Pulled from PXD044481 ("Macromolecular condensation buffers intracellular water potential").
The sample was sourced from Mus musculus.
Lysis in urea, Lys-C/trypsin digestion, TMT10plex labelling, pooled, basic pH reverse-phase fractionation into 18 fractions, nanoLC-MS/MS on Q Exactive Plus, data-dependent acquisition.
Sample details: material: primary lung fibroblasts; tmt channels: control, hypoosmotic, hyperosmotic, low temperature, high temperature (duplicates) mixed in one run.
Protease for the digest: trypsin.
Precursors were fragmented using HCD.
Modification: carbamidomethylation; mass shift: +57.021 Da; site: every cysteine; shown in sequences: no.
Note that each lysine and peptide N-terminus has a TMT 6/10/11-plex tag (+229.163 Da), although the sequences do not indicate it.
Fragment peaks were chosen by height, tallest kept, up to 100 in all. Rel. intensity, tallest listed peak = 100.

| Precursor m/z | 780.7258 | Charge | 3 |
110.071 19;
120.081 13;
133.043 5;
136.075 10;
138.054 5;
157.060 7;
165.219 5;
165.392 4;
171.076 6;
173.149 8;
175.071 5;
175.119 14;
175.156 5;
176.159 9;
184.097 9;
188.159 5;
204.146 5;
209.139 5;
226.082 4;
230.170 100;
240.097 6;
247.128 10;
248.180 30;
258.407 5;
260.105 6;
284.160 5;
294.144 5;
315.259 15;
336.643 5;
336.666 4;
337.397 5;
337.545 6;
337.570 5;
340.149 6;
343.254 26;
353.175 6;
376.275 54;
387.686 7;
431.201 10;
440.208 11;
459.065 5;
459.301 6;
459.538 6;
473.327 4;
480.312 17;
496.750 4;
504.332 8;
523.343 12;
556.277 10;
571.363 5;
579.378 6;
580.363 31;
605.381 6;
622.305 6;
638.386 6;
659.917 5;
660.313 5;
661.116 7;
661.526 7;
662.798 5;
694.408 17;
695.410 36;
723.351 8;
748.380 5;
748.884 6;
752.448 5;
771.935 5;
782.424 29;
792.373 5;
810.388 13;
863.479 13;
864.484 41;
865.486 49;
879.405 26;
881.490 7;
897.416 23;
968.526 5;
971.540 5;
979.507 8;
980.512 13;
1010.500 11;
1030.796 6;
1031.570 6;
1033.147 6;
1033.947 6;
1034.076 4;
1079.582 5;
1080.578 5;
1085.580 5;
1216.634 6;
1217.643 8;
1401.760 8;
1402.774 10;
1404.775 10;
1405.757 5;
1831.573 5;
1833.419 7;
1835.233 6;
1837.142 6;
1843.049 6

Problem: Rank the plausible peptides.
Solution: MSSSTSSLTSSSSVSDGFK (0.99)

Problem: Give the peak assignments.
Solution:
mz,ion
230.170,intact tag
376.275,y1
580.363,y3
782.424,y5
879.405,b7-18
897.416,b7
810.388,b6
120.081,F immonium
863.479,y6-18
523.343,y2
1010.500,b8
723.351,b5
881.490,y6
622.305,b4
792.373,b6-18
968.526,y7

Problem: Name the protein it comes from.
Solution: Protein TANC1 (Tanc1, Q0VGY8), residues 1672 to 1690.